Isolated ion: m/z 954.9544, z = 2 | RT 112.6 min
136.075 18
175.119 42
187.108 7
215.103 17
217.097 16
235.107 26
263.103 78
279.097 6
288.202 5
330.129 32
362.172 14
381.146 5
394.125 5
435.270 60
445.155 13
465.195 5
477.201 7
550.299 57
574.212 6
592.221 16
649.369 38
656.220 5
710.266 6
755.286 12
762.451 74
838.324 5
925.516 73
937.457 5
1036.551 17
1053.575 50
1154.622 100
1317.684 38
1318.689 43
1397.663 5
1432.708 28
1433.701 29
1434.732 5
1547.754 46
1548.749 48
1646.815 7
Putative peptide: FDVDDYTQYLVDFIR (confidence 99%)
PTMs: none
Chemical formula: C89H125N19O28
Calculated monoisotopic mass: 1907.8941 Da
Precursor mass error: +0.1 ppm
Matched intensity: 95%
Protein match: Polyhydroxyalkanoate depolymerase, intracellular (Pden_0957, A1B0M4)
Residues whose order the peaks leave open: F1-D2
Labelled peaks: {"immonium Y": 136.075, "y1": 175.119, "int DV-CO": 187.108, "int DV": 215.103, "a2": 235.107, "b2": 263.103, "int DY": 279.097, "y2": 288.202, "int DVD": 330.129, "b3": 362.172, "int DDY": 394.125, "y3": 435.270, "int DVDD": 445.155, "b4": 477.201, "y4": 550.299, "b5-H2O": 574.212, "b5": 592.221, "y5": 649.369, "b6": 755.286, "y6": 762.451, "b7-H2O": 838.324, "y7": 925.516, "y8-NH3": 1036.551, "y8": 1053.575, "y9": 1154.622, "y10": 1317.684, "y10 iso1": 1318.689, "y11": 1432.708, "y11 iso1": 1433.701, "y12": 1547.754, "y12 iso1": 1548.749, "y13": 1646.815}

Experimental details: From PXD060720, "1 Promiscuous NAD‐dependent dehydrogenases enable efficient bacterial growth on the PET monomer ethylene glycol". Material from Paracoccus denitrificans SD1 was analysed. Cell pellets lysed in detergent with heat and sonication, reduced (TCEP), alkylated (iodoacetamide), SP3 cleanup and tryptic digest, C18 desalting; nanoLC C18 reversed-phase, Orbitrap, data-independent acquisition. The sample: material: cells. Proteins were subjected to digestion with trypsin. The measurements used Orbitrap Exploris 480 as the mass spectrometer and HCD for fragmentation.